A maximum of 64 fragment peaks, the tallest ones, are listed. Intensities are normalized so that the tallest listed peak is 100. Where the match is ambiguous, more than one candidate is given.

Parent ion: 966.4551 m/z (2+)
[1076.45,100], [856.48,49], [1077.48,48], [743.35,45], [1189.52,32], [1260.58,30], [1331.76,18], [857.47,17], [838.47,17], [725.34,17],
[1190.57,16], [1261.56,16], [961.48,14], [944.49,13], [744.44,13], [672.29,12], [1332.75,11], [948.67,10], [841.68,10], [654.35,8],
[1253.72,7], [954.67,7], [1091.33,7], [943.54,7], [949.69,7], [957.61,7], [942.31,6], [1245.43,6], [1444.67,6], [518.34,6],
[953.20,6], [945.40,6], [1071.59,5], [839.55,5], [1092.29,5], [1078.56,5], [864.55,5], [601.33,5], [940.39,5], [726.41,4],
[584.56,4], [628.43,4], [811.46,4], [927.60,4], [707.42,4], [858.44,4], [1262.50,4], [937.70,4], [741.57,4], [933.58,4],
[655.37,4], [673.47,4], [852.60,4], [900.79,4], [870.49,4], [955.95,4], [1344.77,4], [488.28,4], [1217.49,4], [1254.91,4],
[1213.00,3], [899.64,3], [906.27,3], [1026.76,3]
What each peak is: 1076.45 y9; 856.48 b9; 1077.48 y9 M+1; 743.35 b8; 1189.52 y10; 1260.58 y11; 1331.76 y12; 857.47 b9 M+1; 838.47 b9-H2O; 725.34 b8-H2O; 1190.57 y10 M+1; 1261.56 y11 M+1; 961.48 y8; 944.49 y8-NH3; 744.44 b8 M+1; 672.29 b7; 1332.75 y12 M+1; 654.35 b7-H2O; 1444.67 y13; 518.34 y4; 945.40 y8-NH3 M+1; 839.55 b9-H2O M+1; 601.33 b6; 726.41 b8-H2O M+1; 655.37 b7-H2O M+1; 673.47 b7 M+1; 488.28 b5
Proposed sequence: DGSEVLAAIDPGC(+57.02)EIETR
Confidence: fairly high, 90%
Other possibilities: none close
Chemical formula: C79H130N22O32S | Precursor mass error: +0.7 ppm | Share of listed intensity explained: 74% | Backbone bonds with an ion: 7 of 17 | Order not fixed by the main ion series: D1-V5, P11-E14, I15-R18

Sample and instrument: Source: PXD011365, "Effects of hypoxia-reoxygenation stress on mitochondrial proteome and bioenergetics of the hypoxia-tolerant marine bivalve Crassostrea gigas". Origin (species): Magallana gigas. Digested with trypsin. MS2 resolution: low (0.5 m/z tolerance).